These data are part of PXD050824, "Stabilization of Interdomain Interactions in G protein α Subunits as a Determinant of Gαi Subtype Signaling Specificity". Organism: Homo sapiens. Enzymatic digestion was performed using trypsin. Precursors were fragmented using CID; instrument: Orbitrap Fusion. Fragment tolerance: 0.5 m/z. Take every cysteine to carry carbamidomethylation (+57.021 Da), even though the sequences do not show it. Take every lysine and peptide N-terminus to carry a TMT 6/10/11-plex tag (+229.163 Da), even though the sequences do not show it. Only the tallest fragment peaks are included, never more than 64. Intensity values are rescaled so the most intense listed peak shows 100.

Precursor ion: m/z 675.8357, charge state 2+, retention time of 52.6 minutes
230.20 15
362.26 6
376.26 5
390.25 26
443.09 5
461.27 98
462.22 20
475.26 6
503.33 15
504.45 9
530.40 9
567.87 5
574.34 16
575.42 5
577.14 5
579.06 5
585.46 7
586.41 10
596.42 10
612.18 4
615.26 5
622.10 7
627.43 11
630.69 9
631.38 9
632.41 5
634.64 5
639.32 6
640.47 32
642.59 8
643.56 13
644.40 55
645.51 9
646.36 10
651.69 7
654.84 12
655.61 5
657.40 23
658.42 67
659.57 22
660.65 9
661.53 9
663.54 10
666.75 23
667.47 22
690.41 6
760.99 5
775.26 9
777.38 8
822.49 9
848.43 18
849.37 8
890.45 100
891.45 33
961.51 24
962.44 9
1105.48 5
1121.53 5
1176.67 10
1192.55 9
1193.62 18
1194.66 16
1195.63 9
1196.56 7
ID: CIASNDAGSAR
Est. probability: 0.99
Molecular formula: C50[13C]4H92N17[15N]O20S
Monoisotopic mass: 1349.6561 Da
Mass error: +0.6 ppm
Matched intensity: 44%
Cleavages seen: 6 of 10
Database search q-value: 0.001
Protein: Junctional adhesion molecule C (JAM3, Q9BX67)
Organism: Homo sapiens
Identified fragments: y5+ at 461.27, y7+ at 690.41, y8+ at 777.38, y9+ at 848.43, b2+ at 503.33, b3+ at 574.34, b4+ at 661.53, b6+ at 890.45, b9+ at 1105.48, b10+ at 1176.67, a1+ at 362.26, a2+ at 475.26, y4+ or b1+ at 390.25, y10+ or b7+ at 961.51, parent-H2O++ at 666.75, y5+ iso1 at 462.22, b3+ iso1 at 575.42, y9+ iso1 at 849.37, b6+ iso1 at 891.45